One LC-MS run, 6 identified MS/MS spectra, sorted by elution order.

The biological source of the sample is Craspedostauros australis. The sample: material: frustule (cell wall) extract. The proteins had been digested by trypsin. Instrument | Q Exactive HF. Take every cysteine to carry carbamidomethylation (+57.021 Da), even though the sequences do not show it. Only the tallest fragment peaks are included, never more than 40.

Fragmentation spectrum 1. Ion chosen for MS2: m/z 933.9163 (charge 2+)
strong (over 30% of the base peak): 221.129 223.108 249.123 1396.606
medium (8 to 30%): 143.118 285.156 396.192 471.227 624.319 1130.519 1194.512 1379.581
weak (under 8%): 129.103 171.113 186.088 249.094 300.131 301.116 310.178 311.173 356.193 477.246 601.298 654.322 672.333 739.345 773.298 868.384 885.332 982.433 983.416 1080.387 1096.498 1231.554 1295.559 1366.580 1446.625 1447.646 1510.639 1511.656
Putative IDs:
* GINAGSATPDYM[+15.9949]AYQYK via the M+1 peak | fairly high, 85%
* something unlisted | very low, 15%
PTMs: oxidation on M12; Explained intensity: 22%; Backbone bonds with an ion: 9 of 16; From protein: Glyceraldehyde 3-phosphate dehydrogenase NAD(P) binding domain-containing protein (CAUS1442_LOCUS11046, A0A7R9WYB6); Order not shown by the fragments: G1-I2, G5-A7, P9-D10, Y11-M12, Y14-Q15, Y16-K17
Peak identities: 310.178 y2 | 601.298 y4 | 982.433 y7 | 1295.559 y10 | 1510.639 y13 | 171.113 b2 | 285.156 b3 | 356.193 b4 | 672.333 b8 | 1194.512 b12 | 129.103 y1-H2O | 1130.519 y9-CH4SO | 396.192 b5-NH3 | 654.322 b8-H2O | 143.118 a2

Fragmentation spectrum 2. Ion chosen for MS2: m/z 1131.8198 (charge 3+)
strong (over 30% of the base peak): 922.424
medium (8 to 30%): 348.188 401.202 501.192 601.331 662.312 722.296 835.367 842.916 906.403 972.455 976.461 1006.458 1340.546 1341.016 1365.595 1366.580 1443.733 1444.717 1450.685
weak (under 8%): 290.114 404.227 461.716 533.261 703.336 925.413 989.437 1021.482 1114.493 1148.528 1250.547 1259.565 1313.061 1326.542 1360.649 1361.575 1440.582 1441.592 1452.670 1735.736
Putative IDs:
* VFTQYHETPAGETECFEDDNVPYEETQR via the M+2 peak | fairly high, 85%
* something unlisted | very low, 15%
PTMs: only the fixed ones; Explained intensity: 40%; Backbone bonds with an ion: 9 of 27; From protein: DUF7633 domain-containing protein (CAUS1442_LOCUS614, A0A7R9WLL6); Order not shown by the fragments: V1-T3, Q4-T8, P9-E17, D19-N20, P22-Y23, T26-R28
Peak identities: 404.227 y3 | 533.261 y4 | 662.312 y5 | 922.424 y7 | 461.716 y7 2+ | 1021.482 y8 | 1250.547 y10 | 1365.595 y11 | 348.188 b3 | 1006.458 b8 | 989.437 b8-NH3

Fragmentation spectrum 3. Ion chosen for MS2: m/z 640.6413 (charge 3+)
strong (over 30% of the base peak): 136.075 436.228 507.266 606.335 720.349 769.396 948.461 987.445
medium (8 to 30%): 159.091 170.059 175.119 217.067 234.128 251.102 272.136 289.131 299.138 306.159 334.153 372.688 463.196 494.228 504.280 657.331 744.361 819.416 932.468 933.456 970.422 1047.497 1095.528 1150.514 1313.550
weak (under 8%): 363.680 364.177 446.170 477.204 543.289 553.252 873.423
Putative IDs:
* IRDTGNSQDYYVAFNR via the M+1 peak | high, 99%
PTMs: none; Explained intensity: 67%; Backbone bonds with an ion: 10 of 15; From protein: Uncharacterized protein (CAUS1442_LOCUS2442, A0A7R9ZK29); Order not shown by the fragments: I1-G5, F14-N15
Peak identities: 175.119 y1 | 436.228 y3 | 507.266 y4 | 606.335 y5 | 769.396 y6 | 932.468 y7 | 1047.497 y8 | 543.289 b5 | 657.331 b6 | 744.361 b7 | 372.688 b7 2+ | 987.445 b9 | 494.228 b9 2+ | 1150.514 b10 | 272.136 y2-NH3 | 363.680 b7-H2O 2+ | 364.177 b7-NH3 2+ | 970.422 b9-NH3 | 136.075 Y immonium

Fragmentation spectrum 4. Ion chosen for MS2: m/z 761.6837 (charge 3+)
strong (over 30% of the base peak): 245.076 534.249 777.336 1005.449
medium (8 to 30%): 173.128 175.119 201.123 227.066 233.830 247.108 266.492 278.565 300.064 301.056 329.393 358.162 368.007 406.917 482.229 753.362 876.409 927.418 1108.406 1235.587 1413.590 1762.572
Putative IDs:
* EDLAALEKDYEEVGADSGENK via the M+1 peak | fairly high, 90%
PTMs: none; Explained intensity: 54%; Backbone bonds with an ion: 7 of 20; From protein: Tubulin alpha chain (CAUS1442_LOCUS9479, A0A6T6GA52); Order not shown by the fragments: E1-D2, A5-E11, G14-D16, S17-K21
Peak identities: 534.249 y5 | 777.336 y8 | 876.409 y9 | 1005.449 y10 | 927.418 y17 2+ | 245.076 b2 | 358.162 b3 | 753.362 b13 2+ | 227.066 b2-H2O | 482.229 b5-H2O

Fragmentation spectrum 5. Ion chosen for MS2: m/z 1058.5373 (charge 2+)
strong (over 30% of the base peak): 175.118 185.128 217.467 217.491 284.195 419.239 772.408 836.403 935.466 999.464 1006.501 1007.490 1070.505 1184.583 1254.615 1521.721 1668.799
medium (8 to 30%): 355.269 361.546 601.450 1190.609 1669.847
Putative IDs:
* LAVVFSDEALAYGVNM[+15.9949]PFR via the M+1 peak | fairly high, 90%
PTMs: oxidation on M16; Explained intensity: 69%; Backbone bonds with an ion: 8 of 18; From protein: Helicase C-terminal domain-containing protein (CAUS1442_LOCUS13946, A0A7R9ZRZ1); Order not shown by the fragments: L1-A2, V4-E8, A9-L10, G13-M16, P17-F18
Peak identities: 175.118 y1 | 419.239 y3 | 836.403 y7 | 999.464 y8 | 1070.505 y9 | 1254.615 y11 | 185.128 b2 | 284.195 b3 | 772.408 y7-CH4SO | 935.466 y8-CH4SO | 1006.501 y9-CH4SO | 1521.721 y14-CH4SO | 1668.799 y15-CH4SO

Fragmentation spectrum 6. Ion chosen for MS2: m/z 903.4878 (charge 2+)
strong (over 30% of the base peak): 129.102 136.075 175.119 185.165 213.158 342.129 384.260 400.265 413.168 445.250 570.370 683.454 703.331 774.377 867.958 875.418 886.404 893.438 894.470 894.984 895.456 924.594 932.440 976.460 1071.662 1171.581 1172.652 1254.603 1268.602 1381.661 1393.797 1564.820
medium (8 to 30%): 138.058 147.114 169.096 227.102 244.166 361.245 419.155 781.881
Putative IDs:
* APEDGYTFQLIAVRPK via the M+1 peak | high, 99%
PTMs: none; Explained intensity: 32%; Backbone bonds with an ion: 9 of 15; From protein: Glucose-methanol-choline oxidoreductase C-terminal domain-containing protein (CAUS1442_LOCUS11655, A0A7R9WYE6); Order not shown by the fragments: A1-P2, E3-D4, G5-T7, Q9-L10, A12-V13
Peak identities: 147.114 y1 | 244.166 y2 | 400.265 y3 | 570.370 y5 | 683.454 y6 | 924.594 y8 | 1071.662 y9 | 169.096 b2 | 413.168 b4 | 129.102 y1-H2O | 894.470 prec-NH3 2+ | 342.129 internal PED | 136.075 Y immonium